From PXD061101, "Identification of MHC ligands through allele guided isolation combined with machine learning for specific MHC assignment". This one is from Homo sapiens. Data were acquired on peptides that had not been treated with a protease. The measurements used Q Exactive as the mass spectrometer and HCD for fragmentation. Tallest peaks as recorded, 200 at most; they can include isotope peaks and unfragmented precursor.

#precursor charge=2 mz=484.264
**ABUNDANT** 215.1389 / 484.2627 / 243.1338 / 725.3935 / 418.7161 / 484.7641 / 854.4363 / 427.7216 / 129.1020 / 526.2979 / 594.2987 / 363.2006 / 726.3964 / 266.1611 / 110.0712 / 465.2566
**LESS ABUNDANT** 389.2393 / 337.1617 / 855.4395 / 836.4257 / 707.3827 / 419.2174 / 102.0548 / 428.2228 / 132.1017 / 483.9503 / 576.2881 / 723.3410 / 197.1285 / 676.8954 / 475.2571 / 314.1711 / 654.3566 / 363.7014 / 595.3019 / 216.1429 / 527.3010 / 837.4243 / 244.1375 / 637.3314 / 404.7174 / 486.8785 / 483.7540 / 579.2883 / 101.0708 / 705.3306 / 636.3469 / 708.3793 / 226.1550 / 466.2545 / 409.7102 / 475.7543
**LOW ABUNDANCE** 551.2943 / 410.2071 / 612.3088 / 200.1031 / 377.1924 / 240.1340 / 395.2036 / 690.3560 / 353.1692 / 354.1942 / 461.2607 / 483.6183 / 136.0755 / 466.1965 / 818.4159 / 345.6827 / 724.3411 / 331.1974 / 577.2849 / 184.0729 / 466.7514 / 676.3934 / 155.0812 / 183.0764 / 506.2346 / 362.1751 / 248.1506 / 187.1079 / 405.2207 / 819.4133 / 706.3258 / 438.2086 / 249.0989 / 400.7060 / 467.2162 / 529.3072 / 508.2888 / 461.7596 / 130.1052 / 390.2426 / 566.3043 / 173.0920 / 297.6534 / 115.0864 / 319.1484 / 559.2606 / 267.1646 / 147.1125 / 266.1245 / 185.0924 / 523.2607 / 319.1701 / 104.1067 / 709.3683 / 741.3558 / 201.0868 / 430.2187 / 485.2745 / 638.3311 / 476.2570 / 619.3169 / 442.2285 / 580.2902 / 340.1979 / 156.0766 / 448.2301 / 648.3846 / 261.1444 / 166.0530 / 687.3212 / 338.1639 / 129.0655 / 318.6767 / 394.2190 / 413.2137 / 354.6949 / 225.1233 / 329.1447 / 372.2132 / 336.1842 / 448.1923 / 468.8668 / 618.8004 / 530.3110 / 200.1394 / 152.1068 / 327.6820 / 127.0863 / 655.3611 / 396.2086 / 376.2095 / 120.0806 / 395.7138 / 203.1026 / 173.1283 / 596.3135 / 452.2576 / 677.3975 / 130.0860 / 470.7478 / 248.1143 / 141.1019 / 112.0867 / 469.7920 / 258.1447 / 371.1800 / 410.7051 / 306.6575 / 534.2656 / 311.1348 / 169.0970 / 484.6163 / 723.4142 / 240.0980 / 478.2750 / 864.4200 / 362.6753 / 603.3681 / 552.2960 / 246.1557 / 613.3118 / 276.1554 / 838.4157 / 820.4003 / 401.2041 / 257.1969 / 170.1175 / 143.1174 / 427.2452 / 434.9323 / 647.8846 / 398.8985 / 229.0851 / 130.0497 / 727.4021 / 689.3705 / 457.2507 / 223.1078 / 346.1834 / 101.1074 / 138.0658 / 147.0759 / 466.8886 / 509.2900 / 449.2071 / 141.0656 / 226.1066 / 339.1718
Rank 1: LEAQHKEL, 99%
Modified residues: none | Elemental formula: C42H70N12O14 | Calculated monoisotopic mass: 966.5134 Da | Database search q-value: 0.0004
Fragment matches: 101.0708 imm(Q) | 101.1074 imm(K) | 102.0548 imm(E) | 110.0712 imm(H) | 132.1017 y1 | 173.0920 int EA-CO | 183.0764 int EA-H2O | 200.1031 int AQ | 201.0868 int EA | 215.1389 a2 | 216.1429 a2 M+1 | 225.1233 b2-H2O | 240.1340 int KE-H2O | 243.1338 b2 | 244.1375 b2 M+1 | 258.1447 int KE | 261.1444 y2 | 266.1245 int QH | 266.1611 int HK | 267.1646 int HK M+1 | 311.1348 int EAQ-H2O | 314.1711 b3 | 318.6767 y5-H2O(2+) | 319.1701 y5-NH3(2+) | 327.6820 y5(2+) | 329.1447 int EAQ | 337.1617 int AQH | 338.1639 int AQH M+1 | 345.6827 b6-NH3(2+) | 346.1834 b6-NH3(2+) M+1 | 354.1942 b6(2+) | 354.6949 b6(2+) M+1 | 363.2006 y6(2+) | 363.7014 y6(2+) M+1 | 372.2132 y3-NH3 | 377.1924 int HKE-H2O | 389.2393 y3 | 390.2426 y3 M+1 | 394.2190 int QHK | 395.2036 int HKE | 396.2086 int HKE M+1 | 409.7102 b7-H2O(2+) | 418.7161 b7(2+) | 419.2174 b7(2+) M+1 | 427.7216 y7(2+) | 428.2228 y7(2+) M+1 | 442.2285 b4 | 465.2566 int AQHK | 475.2571 parent-H2O(2+) | 475.7543 parent-H2O(2+) M+1 | 476.2570 parent-H2O(2+) M+2 | 484.2627 parent(2+) | 484.7641 parent(2+) M+1 | 508.2888 y4-H2O | 509.2900 y4-H2O M+1 | 523.2607 int QHKE | 526.2979 y4 | 527.3010 y4 M+1 | 551.2943 a5 | 552.2960 a5 M+1 | 579.2883 b5 | 580.2902 b5 M+1 | 636.3469 y5-H2O | 637.3314 y5-NH3 | 638.3311 y5-NH3 M+1 | 654.3566 y5 | 655.3611 y5 M+1 | 689.3705 b6-H2O | 690.3560 b6-NH3 | 707.3827 b6 | 725.3935 y6 | 726.3964 y6 M+1 | 727.4021 y6 M+2 | 818.4159 b7-H2O | 819.4133 b7-H2O M+1 | 836.4257 b7 | 837.4243 b7 M+1 | 854.4363 y7 | 855.4395 y7 M+1